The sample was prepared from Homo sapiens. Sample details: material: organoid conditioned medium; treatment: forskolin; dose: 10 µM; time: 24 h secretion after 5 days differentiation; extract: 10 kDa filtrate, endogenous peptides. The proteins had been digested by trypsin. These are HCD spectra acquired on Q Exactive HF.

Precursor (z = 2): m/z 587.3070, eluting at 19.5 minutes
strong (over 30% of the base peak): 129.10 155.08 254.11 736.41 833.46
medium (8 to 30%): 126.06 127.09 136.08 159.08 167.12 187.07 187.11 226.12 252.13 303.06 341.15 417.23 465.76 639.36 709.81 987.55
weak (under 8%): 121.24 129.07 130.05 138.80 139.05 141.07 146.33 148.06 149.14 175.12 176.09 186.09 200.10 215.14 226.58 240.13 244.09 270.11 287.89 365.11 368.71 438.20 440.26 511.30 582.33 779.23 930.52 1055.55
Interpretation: DAGPPPGAAPRPA
Reliability: 99%
Other contenders: none close
Modifications: none
Source protein: Beta-1,3-N-acetylglucosaminyltransferase lunatic fringe (LFNG, Q8NES3)
Protein positions: 87-99
Organism: Homo sapiens
Observed mass: 1172.599 Da
Residues whose order the peaks leave open: D1-A2, P10-R11, P12-A13
Explained peaks: 127.09 internal GP-CO, 129.07 internal AG, 155.08 internal GP, 159.08 a2, 187.07 b2, 187.11 y2, 200.10 internal GAA, 226.12 internal AGP, 240.13 internal AAP, 244.09 b3, 252.13 internal GPP, 341.15 b4, 368.71 y8++, 417.23 y9++, 438.20 b5, 440.26 y4, 465.76 y10++, 511.30 y5, 582.33 y6, 639.36 y7, 736.41 y8, 833.46 y9, 930.52 y10